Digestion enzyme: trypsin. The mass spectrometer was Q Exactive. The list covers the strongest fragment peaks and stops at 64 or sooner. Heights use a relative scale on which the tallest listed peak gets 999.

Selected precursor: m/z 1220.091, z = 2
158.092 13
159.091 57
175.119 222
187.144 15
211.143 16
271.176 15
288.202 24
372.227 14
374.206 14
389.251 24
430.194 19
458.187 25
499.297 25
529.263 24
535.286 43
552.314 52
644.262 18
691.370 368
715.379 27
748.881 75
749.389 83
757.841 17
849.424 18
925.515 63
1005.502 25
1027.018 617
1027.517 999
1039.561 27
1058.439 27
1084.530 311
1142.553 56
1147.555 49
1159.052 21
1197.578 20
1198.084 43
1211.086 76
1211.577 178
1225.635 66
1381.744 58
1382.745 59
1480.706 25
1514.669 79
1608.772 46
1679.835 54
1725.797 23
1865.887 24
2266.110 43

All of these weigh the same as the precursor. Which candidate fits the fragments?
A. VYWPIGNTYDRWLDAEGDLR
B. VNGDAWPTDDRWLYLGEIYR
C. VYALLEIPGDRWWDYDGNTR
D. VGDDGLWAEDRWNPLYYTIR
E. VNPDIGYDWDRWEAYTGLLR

D fits best.

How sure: firm, 99%
Fragment ions: 158.092 is y1-NH3, 159.091 is Imm-W, 175.119 is y1, 211.143 is internal PL, 271.176 is y2-NH3, 288.202 is y2, 372.227 is y3-NH3, 374.206 is internal PLY, 389.251 is y3, 535.286 is y4-NH3, 552.314 is y4, 691.370 is y10 2+, 715.379 is y5, 748.881 is y11 2+, 749.389 is y11 2+ iso1, 757.841 is b13 2+, 925.515 is y7, 1027.018 is y16 2+, 1027.517 is y16 2+ iso1, 1039.561 is y8, 1058.439 is b10, 1084.530 is y17 2+, 1211.086 is parent-H2O 2+, 1211.577 is parent-NH3 2+, 1225.635 is y9, 1381.744 is y10, 1382.745 is y10 iso1, 1514.669 is b13, 1608.772 is y12-NH3, 1679.835 is y13-NH3, 1865.887 is y14-NH3